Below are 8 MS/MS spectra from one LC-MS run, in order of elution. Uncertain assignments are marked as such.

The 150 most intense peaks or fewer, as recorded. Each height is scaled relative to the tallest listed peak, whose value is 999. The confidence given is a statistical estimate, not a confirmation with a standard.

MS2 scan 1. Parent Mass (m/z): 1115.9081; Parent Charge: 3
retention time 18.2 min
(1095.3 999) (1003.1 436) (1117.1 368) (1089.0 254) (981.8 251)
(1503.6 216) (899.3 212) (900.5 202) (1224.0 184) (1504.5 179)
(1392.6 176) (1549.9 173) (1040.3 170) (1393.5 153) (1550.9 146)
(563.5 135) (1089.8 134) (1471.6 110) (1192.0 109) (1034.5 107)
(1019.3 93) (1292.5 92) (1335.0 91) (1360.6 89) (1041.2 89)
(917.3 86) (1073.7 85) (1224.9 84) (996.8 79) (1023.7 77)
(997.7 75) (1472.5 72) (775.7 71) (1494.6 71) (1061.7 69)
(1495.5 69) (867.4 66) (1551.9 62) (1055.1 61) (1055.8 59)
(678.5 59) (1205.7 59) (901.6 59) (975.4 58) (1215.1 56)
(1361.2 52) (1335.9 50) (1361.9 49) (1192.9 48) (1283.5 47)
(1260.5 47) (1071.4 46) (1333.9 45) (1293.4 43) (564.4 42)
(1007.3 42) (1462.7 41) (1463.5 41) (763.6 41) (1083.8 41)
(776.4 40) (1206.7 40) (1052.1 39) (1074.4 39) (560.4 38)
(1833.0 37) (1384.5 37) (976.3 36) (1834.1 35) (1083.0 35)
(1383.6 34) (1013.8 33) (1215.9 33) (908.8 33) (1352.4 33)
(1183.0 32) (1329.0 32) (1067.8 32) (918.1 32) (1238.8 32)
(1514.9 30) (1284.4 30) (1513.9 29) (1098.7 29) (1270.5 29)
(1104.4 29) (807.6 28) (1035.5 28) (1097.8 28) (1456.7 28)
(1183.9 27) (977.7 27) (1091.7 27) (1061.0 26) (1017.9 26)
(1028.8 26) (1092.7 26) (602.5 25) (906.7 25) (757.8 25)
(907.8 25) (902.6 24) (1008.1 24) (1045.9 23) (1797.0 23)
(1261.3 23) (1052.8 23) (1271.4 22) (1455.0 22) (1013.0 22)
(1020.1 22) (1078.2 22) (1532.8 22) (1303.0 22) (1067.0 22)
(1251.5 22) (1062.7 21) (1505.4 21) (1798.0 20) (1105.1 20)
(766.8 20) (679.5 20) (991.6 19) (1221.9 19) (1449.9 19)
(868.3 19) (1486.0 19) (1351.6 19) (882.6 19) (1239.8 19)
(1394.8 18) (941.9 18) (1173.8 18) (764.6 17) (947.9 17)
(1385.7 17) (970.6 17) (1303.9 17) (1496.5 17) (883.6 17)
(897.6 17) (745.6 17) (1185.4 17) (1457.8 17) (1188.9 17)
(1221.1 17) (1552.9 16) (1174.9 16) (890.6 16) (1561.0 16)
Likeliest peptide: KVLPGMHHPIQM[+15.9949]KPADSEKNNAVEDRKLF
Chance of being right: 0.98
Calculated mass: 3344.7122 Da; Share of listed intensity explained: 27%; Backbone bonds with an ion: 16 of 28; Measured neutral mass: 3344.702 Da; Stretches of unproven order: K1-V2, P4-M6, P9-Q11, M12-K13, P14-D16, S17-E18, R26-F29
Assignments: 563.5 y4, 678.5 y5, 807.6 y6, 906.7 y7, 977.7 y8, 1091.7 y9, 1205.7 y10, 1333.9 y11, 1549.9 y13, 1833.0 y16, 917.3 y16^2+, 1224.0 y21^2+, 1292.5 y22^2+, 1360.6 y23^2+, 1503.6 y26^2+, 1040.3 y27^3+, 763.6 b7, 1238.8 b11, 1513.9 b13, 1797.0 b16, 899.3 b16^2+, 1335.0 b24^2+, 1392.6 b25^2+, 1073.7 y9-H2O or y28^3+, 564.4 y4 isotope, 679.5 y5 isotope, 764.6 b7 isotope, 1206.7 y10 isotope, 1239.8 b11 isotope, 1514.9 b13 isotope, 1550.9 y13 isotope, 1798.0 b16 isotope, 1834.1 y16 isotope

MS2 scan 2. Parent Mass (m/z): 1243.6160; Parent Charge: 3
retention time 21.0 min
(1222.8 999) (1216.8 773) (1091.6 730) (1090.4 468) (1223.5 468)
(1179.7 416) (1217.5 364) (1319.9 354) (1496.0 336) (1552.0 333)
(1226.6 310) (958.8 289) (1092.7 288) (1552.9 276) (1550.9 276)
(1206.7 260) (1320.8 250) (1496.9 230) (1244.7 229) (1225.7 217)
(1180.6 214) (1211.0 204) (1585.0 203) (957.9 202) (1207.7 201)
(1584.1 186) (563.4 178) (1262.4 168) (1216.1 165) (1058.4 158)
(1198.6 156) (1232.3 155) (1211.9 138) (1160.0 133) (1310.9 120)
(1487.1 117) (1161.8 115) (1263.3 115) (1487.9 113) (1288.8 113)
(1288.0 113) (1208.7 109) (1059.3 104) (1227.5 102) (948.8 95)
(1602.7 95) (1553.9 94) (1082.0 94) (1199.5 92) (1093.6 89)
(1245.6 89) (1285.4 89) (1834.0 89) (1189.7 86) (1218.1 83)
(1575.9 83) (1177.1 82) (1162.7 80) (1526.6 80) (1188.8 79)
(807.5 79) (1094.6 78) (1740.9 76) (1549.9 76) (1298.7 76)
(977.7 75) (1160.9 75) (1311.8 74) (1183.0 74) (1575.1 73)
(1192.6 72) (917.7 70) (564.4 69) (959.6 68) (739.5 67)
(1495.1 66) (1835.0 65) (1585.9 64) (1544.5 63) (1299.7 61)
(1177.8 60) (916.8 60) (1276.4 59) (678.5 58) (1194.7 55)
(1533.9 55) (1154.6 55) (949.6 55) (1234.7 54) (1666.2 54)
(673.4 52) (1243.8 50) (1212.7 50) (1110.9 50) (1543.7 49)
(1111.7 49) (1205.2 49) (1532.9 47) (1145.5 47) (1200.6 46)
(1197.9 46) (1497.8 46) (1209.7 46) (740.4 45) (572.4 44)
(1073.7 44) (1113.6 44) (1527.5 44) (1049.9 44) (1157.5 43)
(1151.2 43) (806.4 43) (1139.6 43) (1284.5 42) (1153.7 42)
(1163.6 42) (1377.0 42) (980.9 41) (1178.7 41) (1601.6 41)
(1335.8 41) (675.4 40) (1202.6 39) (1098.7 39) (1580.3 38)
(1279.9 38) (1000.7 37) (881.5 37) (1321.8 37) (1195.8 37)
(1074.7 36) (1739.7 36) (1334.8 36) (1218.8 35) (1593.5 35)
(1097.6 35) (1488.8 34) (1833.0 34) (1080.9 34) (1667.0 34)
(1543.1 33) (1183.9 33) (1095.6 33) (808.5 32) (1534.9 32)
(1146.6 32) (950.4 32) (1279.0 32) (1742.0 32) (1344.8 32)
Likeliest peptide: HNM[+15.9949]KVLPGMHHPIQMKPADSEKN[+0.9840]NAVEDRKLF
Chance of being right: 0.55
Alternative assignments: HNM[+15.9949]KVLPGMHHPIQMKPADSEKNN[+0.9840]AVEDRKLF (0.30)
Same sequence; the site is what is uncertain.
Measured neutral mass: 3727.826 Da
Assignments (best match): 563.4 y4, 678.5 y5, 807.5 y6, 977.7 y8, 1091.6 y9, 1206.7 y10, 1334.8 y11, 1550.9 y13, 1834.0 y16, 1216.1 y21^2+, 1496.0 y26^2+, 1552.0 y27^2+, 739.5 b6, 1161.8 b10, 1298.7 b11, 948.8 b16^2+, 1090.4 b19^2+, 1262.4 b22^2+, 1319.9 b23^2+, 1526.6 b27^2+, 1584.1 b28^2+, 1532.9 y13-H2O, 1310.9 b23-H2O^2+, 564.4 y4 isotope, 808.5 y6 isotope, 1092.7 y9 isotope, 1162.7 b10 isotope, 1207.7 y10 isotope, 1299.7 b11 isotope, 1835.0 y16 isotope

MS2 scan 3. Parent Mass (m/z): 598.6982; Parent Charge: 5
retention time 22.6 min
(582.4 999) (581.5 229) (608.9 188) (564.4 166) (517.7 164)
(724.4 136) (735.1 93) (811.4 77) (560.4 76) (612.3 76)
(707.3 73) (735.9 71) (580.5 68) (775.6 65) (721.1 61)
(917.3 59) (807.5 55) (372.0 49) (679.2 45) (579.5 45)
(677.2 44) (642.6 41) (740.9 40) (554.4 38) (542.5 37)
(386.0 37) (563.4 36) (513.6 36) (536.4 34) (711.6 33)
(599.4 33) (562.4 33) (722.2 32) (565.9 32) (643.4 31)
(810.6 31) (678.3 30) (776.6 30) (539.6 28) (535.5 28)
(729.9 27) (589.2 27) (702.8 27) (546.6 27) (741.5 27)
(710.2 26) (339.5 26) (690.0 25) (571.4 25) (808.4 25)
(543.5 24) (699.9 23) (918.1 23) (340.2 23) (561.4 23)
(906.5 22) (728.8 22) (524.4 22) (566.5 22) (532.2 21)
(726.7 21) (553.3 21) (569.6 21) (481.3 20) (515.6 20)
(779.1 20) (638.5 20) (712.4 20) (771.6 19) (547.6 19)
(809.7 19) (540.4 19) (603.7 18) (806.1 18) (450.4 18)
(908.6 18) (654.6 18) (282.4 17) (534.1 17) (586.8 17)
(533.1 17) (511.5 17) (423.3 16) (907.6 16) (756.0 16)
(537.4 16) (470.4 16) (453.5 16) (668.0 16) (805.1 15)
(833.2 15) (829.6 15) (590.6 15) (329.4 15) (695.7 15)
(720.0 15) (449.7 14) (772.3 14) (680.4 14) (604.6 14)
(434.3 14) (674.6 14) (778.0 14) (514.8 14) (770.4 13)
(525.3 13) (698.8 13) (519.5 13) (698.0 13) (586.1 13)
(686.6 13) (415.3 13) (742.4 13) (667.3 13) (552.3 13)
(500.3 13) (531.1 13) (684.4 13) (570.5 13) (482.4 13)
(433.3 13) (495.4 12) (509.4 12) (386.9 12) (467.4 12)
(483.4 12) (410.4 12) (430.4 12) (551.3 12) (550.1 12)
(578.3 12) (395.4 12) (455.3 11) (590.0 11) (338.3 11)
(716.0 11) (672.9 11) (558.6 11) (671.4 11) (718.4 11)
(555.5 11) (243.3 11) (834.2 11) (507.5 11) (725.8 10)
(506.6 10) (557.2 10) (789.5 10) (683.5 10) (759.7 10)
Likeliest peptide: PGMHHPIQMKPADSEKNNAVEDRKLF
Chance of being right: 0.99
Calculated mass: 2988.4698 Da; Share of listed intensity explained: 10%; Backbone bonds with an ion: 5 of 25; Measured neutral mass: 2988.455 Da; Stretches of unproven order: P1-H5, P6-D13, S14-A19, E21-D22, R23-F26
Assignments: 563.4 y4, 807.5 y6, 906.5 y7, 517.7 y13^3+, 560.4 b5, 735.1 y19-H2O^3+ or y19-NH3^3+, 561.4 b5 isotope, 808.4 y6 isotope, 907.6 y7 isotope

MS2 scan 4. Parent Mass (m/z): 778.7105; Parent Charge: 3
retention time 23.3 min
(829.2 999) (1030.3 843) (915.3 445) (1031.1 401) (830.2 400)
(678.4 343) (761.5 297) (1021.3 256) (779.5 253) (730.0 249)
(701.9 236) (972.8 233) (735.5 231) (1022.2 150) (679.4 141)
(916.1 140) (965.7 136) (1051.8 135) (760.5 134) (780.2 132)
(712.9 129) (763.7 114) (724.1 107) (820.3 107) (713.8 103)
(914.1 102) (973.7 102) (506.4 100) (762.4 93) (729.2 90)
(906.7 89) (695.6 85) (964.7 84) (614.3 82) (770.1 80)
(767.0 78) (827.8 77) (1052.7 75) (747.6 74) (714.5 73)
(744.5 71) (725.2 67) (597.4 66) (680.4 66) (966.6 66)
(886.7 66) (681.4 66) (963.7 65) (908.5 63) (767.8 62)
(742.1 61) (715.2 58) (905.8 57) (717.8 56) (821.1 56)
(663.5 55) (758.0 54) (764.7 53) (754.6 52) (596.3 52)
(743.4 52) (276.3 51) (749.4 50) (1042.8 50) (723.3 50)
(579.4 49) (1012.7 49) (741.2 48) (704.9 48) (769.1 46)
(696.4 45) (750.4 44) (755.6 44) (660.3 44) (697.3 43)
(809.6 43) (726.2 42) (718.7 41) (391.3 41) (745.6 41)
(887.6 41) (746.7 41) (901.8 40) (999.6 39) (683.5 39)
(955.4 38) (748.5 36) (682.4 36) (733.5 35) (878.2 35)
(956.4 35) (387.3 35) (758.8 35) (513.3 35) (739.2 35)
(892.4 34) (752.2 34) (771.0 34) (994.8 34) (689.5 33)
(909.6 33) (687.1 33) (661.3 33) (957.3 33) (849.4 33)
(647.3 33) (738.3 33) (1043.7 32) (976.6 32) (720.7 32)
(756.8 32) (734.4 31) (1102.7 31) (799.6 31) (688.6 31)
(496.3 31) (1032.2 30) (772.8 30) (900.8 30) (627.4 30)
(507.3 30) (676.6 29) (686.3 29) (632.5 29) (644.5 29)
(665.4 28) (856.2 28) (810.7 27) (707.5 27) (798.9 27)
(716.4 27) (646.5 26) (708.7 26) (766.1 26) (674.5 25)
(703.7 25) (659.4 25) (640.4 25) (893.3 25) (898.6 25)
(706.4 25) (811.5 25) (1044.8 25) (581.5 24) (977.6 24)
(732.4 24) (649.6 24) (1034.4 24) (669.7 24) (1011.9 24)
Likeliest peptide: FKDDGN[+0.9840]YKTRAEVKFEGDTL
Chance of being right: 0.98
Calculated mass: 2333.1176 Da; Share of listed intensity explained: 32%; Backbone bonds with an ion: 9 of 19; Measured neutral mass: 2333.110 Da; Stretches of unproven order: G5-N6, Y7-E12, K14-E16, G17-D18, T19-L20
Assignments: 908.5 y8, 829.2 y14^2+, 915.3 y16^2+, 972.8 y17^2+, 1030.3 y18^2+, 730.0 y19^3+, 276.3 b2, 506.4 b4, 678.4 b6, 763.7 b13^2+, 965.7 b16^2+, 1051.8 b18^2+, 507.3 b4 isotope, 679.4 b6 isotope, 909.6 y8 isotope

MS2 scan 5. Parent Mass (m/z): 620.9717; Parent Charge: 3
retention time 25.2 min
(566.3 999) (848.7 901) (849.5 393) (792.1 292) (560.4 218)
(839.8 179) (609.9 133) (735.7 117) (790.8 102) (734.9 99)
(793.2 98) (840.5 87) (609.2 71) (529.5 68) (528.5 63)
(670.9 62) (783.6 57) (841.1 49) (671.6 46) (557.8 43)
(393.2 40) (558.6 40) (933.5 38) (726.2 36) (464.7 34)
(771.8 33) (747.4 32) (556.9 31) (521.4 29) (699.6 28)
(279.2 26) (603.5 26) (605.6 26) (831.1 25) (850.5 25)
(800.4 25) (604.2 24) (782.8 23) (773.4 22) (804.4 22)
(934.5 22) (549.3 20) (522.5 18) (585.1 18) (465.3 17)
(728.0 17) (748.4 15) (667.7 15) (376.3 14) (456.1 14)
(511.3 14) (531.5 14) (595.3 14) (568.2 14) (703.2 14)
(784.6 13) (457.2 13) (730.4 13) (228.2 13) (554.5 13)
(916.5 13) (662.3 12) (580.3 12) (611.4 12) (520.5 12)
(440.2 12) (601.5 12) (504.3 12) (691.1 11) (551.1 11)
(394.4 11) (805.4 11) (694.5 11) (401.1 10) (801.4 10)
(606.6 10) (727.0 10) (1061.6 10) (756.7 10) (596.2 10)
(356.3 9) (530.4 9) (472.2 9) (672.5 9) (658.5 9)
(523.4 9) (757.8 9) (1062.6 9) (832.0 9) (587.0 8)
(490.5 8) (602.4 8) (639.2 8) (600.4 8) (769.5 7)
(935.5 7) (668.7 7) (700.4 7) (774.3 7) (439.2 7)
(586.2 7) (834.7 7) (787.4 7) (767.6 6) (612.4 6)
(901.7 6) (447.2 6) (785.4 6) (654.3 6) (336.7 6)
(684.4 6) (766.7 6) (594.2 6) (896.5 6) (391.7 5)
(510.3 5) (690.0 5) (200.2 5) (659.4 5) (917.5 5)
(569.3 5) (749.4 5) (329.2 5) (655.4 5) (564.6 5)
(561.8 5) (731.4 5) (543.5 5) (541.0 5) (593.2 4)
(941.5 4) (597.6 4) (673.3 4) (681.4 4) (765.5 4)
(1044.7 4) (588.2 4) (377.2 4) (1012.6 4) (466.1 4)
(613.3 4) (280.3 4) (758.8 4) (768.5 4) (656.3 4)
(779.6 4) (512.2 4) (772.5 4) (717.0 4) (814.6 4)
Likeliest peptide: QSIGAAGSQKEGPEGANLF
Chance of being right: 0.99
Calculated mass: 1859.9014 Da; Share of listed intensity explained: 36%; Backbone bonds with an ion: 10 of 18; Measured neutral mass: 1859.893 Da; Stretches of unproven order: Q1-A6, G7-Q9, P13-E14
Assignments: 279.2 y2, 393.2 y3, 521.4 y5, 747.4 y7, 804.4 y8, 933.5 y9, 528.5 b6, 800.4 b9, 529.5 b11^2+, 557.8 b12^2+, 670.9 b14^2+, 699.6 b15^2+, 734.9 b16^2+, 792.1 b17^2+, 848.7 b18^2+, 839.8 b18-H2O^2+, 394.4 y3 isotope, 748.4 y7 isotope, 801.4 b9 isotope, 805.4 y8 isotope, 934.5 y9 isotope

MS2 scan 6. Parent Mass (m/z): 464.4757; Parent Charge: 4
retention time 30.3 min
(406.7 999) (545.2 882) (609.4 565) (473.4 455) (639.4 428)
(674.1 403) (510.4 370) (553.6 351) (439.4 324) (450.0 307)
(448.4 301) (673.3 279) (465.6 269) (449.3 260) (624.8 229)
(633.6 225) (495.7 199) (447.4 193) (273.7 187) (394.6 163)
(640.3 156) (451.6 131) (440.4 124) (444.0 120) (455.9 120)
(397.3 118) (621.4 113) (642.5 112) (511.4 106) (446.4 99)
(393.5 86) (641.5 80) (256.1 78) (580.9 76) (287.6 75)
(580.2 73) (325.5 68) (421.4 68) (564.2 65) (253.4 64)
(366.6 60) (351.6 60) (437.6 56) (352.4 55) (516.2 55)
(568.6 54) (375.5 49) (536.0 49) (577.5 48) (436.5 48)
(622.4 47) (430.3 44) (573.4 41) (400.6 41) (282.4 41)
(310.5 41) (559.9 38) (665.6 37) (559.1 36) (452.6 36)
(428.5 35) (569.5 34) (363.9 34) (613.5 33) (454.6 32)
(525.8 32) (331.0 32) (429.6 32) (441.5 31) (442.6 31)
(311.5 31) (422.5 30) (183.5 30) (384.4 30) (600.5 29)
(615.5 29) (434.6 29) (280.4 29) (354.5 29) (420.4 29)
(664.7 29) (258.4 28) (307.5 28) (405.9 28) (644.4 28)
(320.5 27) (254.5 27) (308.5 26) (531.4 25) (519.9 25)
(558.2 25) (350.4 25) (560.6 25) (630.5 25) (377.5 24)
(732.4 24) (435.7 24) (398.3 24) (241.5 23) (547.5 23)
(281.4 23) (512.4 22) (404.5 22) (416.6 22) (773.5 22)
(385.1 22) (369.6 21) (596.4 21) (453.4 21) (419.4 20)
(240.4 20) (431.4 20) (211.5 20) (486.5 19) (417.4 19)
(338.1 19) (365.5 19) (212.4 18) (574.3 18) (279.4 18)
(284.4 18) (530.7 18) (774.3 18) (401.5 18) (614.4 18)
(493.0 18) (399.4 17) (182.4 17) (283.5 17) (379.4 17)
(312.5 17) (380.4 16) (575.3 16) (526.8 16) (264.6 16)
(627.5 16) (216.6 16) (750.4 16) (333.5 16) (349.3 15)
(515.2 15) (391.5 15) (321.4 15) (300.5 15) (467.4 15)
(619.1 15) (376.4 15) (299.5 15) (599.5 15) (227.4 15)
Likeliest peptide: SKEDIERMVQEAEKY
Chance of being right: 0.99
Calculated mass: 1853.8829 Da; Share of listed intensity explained: 28%; Backbone bonds with an ion: 6 of 14; Measured neutral mass: 1853.874 Da; Stretches of unproven order: S1-I5, E6-M8, E13-Y15
Assignments: 439.4 y3, 510.4 y4, 639.4 y5, 573.4 b5, 495.7 b8^2+, 545.2 b9^2+, 673.3 b11^2+, 473.4 b12^3+, 621.4 y5-H2O, 440.4 y3 isotope, 511.4 y4 isotope, 574.3 b5 isotope, 640.3 y5 isotope

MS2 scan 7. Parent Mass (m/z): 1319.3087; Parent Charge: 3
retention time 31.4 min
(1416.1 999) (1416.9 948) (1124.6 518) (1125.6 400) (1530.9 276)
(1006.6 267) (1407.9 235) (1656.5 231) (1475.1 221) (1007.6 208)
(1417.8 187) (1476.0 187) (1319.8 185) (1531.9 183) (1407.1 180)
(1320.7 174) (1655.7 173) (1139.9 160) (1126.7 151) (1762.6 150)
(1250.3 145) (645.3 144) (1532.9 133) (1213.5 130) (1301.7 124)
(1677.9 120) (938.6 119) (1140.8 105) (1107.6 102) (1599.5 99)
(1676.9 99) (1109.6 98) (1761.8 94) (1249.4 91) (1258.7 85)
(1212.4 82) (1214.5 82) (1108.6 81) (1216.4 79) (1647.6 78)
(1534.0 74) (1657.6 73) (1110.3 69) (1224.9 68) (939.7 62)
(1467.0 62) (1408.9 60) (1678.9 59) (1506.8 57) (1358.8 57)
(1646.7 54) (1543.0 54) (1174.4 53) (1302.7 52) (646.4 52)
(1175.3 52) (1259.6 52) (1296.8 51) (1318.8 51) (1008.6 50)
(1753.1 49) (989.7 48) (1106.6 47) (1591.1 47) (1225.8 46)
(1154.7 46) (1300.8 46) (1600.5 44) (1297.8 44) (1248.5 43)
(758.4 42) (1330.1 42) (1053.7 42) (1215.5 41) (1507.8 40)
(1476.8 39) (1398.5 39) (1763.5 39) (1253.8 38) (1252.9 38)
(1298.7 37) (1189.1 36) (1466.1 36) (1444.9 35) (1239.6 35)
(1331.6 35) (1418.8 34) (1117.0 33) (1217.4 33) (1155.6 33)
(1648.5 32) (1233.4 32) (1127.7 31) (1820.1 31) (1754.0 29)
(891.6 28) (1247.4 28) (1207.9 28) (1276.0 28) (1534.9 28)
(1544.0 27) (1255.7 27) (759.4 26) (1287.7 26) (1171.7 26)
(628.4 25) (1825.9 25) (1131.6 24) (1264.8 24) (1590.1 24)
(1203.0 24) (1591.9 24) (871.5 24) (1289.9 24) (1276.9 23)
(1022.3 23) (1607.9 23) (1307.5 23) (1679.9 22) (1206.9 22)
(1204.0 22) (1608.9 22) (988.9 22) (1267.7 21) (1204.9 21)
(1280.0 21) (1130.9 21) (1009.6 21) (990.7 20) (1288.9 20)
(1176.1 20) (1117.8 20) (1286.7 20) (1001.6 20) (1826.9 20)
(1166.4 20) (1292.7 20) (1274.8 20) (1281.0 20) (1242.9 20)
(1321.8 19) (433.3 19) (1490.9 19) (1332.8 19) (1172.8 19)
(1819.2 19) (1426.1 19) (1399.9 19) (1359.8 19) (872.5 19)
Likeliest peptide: KIRHN[+0.9840]IEDGSVQLADHYQQNTPIGDGPVLLPDNHY as its M+1 isotope
Chance of being right: 0.75
Measured neutral mass: 3954.904 Da (M+1 peak)
Assignments: 433.3 y3, 645.3 y5, 758.4 y6, 871.5 y7, 1124.6 y10, 1239.6 y11, 1296.8 y12, 1506.8 y14, 1607.9 y15, 1139.9 y20^2+, 1475.1 y27^2+, 1677.9 b15, 1416.1 b25^2+, 1599.5 b29^2+, 1655.7 b30^2+, 1761.8 b32^2+, 1258.7 b34^3+, 1107.6 y10-NH3, 646.4 y5 isotope, 759.4 y6 isotope, 1108.6 y10-NH3 isotope, 1125.6 y10 isotope, 1297.8 y12 isotope, 1507.8 y14 isotope, 1608.9 y15 isotope, 1678.9 b15 isotope

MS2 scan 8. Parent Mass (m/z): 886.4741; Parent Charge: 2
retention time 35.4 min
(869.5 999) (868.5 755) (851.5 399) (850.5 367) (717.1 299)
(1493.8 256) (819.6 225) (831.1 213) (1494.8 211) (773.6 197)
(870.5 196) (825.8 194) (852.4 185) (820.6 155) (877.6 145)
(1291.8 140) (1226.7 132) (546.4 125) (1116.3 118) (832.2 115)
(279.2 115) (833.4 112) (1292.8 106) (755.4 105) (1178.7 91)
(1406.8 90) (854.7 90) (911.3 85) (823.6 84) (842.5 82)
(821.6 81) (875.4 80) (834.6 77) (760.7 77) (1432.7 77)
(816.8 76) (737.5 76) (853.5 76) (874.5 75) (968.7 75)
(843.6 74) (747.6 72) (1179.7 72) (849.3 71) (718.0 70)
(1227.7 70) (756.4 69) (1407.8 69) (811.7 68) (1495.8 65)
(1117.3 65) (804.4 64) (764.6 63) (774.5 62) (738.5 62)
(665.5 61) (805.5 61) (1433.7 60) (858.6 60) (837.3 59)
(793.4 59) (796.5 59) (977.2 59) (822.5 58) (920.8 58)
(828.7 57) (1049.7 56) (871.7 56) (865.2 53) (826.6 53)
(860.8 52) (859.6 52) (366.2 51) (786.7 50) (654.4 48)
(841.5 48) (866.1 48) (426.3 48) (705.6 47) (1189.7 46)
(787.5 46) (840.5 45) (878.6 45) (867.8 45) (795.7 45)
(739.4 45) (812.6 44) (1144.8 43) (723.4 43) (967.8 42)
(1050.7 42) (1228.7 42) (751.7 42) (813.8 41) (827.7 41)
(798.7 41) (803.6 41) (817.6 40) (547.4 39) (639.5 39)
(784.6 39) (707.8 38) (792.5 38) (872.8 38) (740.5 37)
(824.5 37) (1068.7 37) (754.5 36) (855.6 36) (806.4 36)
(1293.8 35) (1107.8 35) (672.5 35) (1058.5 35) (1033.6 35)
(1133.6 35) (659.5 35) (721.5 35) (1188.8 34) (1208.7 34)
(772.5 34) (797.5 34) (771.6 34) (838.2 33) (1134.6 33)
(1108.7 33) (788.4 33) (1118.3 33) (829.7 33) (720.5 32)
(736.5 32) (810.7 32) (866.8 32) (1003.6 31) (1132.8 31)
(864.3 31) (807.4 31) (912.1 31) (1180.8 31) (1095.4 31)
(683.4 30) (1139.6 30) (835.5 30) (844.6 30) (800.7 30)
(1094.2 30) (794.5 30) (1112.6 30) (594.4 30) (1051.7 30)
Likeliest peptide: IILPEGAKNIEIDSPY
Chance of being right: 0.98
Calculated mass: 1770.9404 Da; Share of listed intensity explained: 18%; Backbone bonds with an ion: 7 of 15; Measured neutral mass: 1770.934 Da; Stretches of unproven order: P4-I10, P15-Y16
Assignments: 279.2 y2, 366.2 y3, 594.4 y5, 723.4 y6, 1432.7 y13, 717.1 y13^2+, 773.6 y14^2+, 1049.7 b10, 1178.7 b11, 1291.8 b12, 1406.8 b13, 1493.8 b14, 877.6 precursor-H2O^2+, 1050.7 b10 isotope, 1179.7 b11 isotope, 1292.8 b12 isotope, 1407.8 b13 isotope, 1433.7 y13 isotope, 1494.8 b14 isotope

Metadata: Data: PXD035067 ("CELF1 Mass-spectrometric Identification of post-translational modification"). The analysed material came from Homo sapiens. Experimental condition: strain: MCF-10A; material: cells, GFP-CELF1 immunoprecipitate gel band; genotype: overexpression of GFP-tagged wild-type CELF1; extract: chymotrypsin digest. The protease here was chymotrypsin. Mass spectrometer Orbitrap Fusion Lumos, fragmentation CID. Fragment masses are of low resolution, good to about 0.5 m/z.